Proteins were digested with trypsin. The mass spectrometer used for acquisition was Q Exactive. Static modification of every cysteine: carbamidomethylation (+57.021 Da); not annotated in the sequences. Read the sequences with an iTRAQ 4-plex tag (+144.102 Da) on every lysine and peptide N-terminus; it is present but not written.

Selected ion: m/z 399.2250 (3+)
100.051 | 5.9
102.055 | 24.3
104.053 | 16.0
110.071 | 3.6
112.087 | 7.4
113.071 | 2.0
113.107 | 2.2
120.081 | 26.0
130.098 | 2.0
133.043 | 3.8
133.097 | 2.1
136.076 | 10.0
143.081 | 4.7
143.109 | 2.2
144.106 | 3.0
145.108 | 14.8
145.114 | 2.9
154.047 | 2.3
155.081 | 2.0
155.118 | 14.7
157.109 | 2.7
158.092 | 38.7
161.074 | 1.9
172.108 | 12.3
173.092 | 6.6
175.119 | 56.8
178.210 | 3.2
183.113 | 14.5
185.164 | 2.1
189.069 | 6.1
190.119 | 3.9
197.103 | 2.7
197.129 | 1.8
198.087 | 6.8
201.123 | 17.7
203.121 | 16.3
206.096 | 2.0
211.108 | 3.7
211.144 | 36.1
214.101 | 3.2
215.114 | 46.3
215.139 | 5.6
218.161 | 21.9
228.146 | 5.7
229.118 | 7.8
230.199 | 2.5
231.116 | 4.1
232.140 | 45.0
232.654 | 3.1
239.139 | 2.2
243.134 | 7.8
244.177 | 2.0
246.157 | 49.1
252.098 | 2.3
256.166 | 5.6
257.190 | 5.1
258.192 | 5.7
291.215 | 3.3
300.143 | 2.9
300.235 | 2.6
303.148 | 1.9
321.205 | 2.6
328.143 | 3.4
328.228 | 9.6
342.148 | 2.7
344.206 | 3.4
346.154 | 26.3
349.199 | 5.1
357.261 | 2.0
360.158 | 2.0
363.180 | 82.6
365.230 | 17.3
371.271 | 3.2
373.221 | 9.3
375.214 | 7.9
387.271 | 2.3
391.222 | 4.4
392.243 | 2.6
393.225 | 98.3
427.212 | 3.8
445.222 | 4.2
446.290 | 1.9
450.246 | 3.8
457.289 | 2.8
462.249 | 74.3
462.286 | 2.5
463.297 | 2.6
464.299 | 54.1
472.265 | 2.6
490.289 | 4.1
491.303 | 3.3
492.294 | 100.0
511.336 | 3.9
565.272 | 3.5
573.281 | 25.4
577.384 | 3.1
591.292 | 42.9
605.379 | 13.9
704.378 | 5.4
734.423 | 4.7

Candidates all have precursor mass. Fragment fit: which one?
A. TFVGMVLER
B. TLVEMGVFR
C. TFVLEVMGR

Option C, TFVLEVMGR.

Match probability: 99%
Ions assigned: y(1) at 175.119; y(2) at 232.140; y(3) at 363.180; y(4) at 462.249; y(5) at 591.292; y(6) at 704.378; b(1) at 246.157; b(2) at 393.225; b(3) at 492.294; b(4) at 605.379; b(5) at 734.423; y(1)-H2O at 157.109; y(1)-NH3 at 158.092; y(2)-NH3 at 215.114; y(3)-NH3 at 346.154; y(4)-NH3 at 445.222; y(5)-H2O at 573.281; b(2)-H2O at 375.214; a(1) at 218.161; a(2) at 365.230; a(3) at 464.299; a(4) at 577.384; MG-CO internal at 161.074; MG internal at 189.069; EV-CO internal at 201.123; VM-CO internal at 203.121; EV-H2O internal at 211.108; LE-CO internal at 215.139; EV internal at 229.118; VM internal at 231.116; LE internal at 243.134; EVM-H2O internal at 342.148; EVM internal at 360.158; imm E at 102.055; imm M at 104.053; imm R-NH3 at 112.087; imm F at 120.081; tag ion at 145.108